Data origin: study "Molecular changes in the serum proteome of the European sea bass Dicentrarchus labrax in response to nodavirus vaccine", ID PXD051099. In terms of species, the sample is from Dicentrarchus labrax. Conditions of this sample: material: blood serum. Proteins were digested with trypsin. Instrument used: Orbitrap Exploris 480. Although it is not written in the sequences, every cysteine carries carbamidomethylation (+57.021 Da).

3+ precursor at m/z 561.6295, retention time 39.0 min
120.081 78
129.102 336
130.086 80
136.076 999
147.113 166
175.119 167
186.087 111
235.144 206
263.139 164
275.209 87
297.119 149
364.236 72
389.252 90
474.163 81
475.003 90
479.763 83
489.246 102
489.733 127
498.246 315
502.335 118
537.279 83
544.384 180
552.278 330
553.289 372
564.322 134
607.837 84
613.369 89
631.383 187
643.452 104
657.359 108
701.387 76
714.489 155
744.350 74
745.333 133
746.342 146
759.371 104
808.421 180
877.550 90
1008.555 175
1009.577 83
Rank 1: NPGEASSYYAVAVVKK 0.99
Chemical formula: C76H119N19O24
Precursor error: -0.5 ppm
Intensity explained: 37%
Protein match: Serotransferrin (C3TVB1)
Position in protein: 422-437
Species: Dicentrarchus labrax
Precursor neutral mass: 1681.867 Da
Order not shown by the fragments: N1-A5, S7-Y8, A12-V14
Peak labels:
m/z 136.076: imm. Y
m/z 129.102: y1-H2O
m/z 544.384: y5
m/z 147.113: y1
m/z 714.489: y7
m/z 564.322: y10^2+
m/z 643.452: y6
m/z 877.550: y8
m/z 275.209: y2
m/z 607.837: y11^2+
m/z 130.086: y1-NH3